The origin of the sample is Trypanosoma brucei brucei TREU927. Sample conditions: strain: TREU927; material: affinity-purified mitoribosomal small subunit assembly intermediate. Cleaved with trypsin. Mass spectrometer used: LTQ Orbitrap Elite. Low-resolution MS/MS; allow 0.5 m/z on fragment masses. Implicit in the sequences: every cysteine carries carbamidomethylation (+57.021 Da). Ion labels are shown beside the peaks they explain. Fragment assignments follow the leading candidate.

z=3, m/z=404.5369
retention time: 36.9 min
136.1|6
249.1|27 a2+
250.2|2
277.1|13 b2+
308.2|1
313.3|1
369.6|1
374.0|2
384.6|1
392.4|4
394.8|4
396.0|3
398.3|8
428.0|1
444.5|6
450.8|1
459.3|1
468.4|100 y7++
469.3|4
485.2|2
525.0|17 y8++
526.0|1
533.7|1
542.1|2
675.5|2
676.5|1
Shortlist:
* YLFLMHMEK (confident)
Molecular formula: C57H86N12O13S2; Theoretical neutral mass: 1210.5879 Da; Share of listed intensity explained: 73%; Species: Trypanosoma brucei; Order not shown by the fragments: F3-K9